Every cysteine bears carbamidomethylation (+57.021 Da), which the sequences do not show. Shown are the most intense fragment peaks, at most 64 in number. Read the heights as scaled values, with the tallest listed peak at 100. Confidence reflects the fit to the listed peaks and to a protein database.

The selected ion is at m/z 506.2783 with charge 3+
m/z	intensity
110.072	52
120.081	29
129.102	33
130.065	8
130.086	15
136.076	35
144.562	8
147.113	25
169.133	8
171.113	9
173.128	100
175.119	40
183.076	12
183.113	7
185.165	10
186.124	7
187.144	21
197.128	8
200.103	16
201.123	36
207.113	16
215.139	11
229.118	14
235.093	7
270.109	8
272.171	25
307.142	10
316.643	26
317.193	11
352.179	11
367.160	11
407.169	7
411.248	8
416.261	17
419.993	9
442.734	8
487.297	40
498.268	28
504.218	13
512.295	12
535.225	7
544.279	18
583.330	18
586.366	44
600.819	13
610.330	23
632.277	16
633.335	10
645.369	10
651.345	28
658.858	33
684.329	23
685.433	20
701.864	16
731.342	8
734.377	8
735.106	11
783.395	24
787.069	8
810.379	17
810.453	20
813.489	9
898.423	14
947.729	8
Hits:
1) SLPPGDHQVVAVAAR	near certain
Mods: none
Elemental formula: C66H109N21O20
Calculated mass: 1515.8158 Da
Explained intensity: 43%
From protein: Trans-1,2-dihydrobenzene-1,2-diol dehydrogenase (dhdh.2, A0A8P4K8B3)
Order not shown by the fragments: S1-L2, P4-H7
Peak assignments: 175.119 [y1] | 317.193 [y3] | 416.261 [y4] | 487.297 [y5] | 586.366 [y6] | 685.433 [y7] | 813.489 [y8] | 610.330 [y12^2+] | 658.858 [y13^2+] | 201.123 [b2] | 600.819 [b12^2+] | 183.113 [b2-H2O] | 173.128 [a2] | 270.109 [int(PGD)] | 367.160 [int(PPGD)] | 407.169 [int(PGDH)] | 504.218 [int(PPGDH)] | 535.225 [int(PGDHQ)] | 632.277 [int(PPGDHQ)] | 110.072 [imm(H)]

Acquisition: Source organism: Dicentrarchus labrax. Recorded for this sample: material: liver; time: 85 days of feeding. Digest: trypsin. Instrument of acquisition: Q Exactive.